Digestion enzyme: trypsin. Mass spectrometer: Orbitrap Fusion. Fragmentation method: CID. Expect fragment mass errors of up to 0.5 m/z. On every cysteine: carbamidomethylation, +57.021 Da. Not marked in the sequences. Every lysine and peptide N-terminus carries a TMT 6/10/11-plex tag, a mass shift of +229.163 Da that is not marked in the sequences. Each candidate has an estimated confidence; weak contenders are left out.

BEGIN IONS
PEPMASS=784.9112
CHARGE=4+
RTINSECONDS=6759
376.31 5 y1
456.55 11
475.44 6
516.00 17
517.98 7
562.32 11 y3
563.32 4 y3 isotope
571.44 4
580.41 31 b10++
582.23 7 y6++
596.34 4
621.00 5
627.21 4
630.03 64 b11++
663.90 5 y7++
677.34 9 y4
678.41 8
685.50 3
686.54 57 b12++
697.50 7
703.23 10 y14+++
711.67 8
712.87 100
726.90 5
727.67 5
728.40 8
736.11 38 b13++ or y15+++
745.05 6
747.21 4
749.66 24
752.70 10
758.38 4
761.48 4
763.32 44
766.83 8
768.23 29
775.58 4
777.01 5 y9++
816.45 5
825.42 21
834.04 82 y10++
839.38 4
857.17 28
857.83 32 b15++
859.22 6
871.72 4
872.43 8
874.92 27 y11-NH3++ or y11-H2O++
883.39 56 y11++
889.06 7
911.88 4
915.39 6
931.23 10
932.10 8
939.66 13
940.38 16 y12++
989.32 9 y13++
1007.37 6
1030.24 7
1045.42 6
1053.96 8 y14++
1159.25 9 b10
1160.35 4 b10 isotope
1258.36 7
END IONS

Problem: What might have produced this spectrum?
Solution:
- NETGGGEGVEVLVNEPYEKDGEK - high